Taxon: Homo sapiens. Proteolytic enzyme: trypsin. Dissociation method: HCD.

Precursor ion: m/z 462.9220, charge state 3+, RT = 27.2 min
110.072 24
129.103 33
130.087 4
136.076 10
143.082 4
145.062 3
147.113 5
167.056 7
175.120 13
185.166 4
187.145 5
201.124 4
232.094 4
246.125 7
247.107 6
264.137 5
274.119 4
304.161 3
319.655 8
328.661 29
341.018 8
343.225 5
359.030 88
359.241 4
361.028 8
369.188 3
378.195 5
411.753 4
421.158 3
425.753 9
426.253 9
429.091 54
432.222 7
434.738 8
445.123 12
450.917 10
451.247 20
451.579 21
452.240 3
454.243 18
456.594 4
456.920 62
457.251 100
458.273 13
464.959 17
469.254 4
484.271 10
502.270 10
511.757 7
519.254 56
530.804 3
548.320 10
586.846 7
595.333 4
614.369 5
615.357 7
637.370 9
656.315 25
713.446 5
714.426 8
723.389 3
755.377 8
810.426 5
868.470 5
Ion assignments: 110.072 = imm. H, 136.076 = imm. Y, 175.120 = y1, 264.137 = a2, 274.119 = b2-H2O, 304.161 = y2, 319.655 = y5-H2O++, 328.661 = y5++, 369.188 = y6-H2O++, 378.195 = y6++, 425.753 = b7-H2O++, 432.222 = y3, 434.738 = y7++, 456.920 = p-H2O+++, 457.251 = p-NH3+++, 484.271 = y8++, 502.270 = b4-NH3, 519.254 = y4, 548.320 = y9++, 614.369 = b5-H2O, 615.357 = b5-NH3, 656.315 = y5, 713.446 = b6-H2O, 714.426 = b6-NH3, 755.377 = y6, 868.470 = y7
Top hit: QYKVLVHSQER (99%)
Mods: none
Elemental formula: C61H99N19O18
Matched intensity: 51%
Bond coverage: 9 of 10
Neutral mass: 1385.744 Da